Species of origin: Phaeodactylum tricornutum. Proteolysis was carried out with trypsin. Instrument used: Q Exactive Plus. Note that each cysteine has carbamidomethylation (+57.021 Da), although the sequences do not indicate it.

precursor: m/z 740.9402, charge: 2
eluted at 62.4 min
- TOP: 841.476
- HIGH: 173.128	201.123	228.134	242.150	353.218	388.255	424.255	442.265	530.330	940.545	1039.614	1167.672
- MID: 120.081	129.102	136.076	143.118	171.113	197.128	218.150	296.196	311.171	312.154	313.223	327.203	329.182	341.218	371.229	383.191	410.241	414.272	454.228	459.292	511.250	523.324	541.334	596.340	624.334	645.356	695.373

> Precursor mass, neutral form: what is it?
1479.866 Da, calculated as (m/z − 1.00728) × 2.

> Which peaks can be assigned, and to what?
y1-H2O (129.102); internal LG-CO (143.118); internal LG (171.113); a2 (173.128); internal VP (197.128); b2 (201.123); y2 (218.150); internal GAV (228.134); internal LGA (242.150); b3-H2O (296.196); internal PVD (312.154); y3-H2O (313.223); internal GAVV (327.203); internal LGAV (341.218); b4-H2O (353.218); b4 (371.229); internal PVDA (383.191); y4 (388.255); a5 (414.272); b5-H2O (424.255); b5 (442.265); internal PVDAA (454.228); y5 (459.292); internal PVDAAG (511.250); b6-H2O (523.324); y6 (530.330); b6 (541.334); y7 (645.356); y9 (841.476); y10 (940.545); y11 (1039.614); y13 (1167.672)

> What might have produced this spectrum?
SLLGAVVPVDAAGIAK (prob. 99%)

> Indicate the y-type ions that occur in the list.
y2, y4, y5, y6, y7, y9, y10, y11 and y13.

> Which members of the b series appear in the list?
b2, b4, b5 and b6.

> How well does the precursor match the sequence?
Compared with the calculated m/z (740.9403), the error amounts to -0.2 ppm.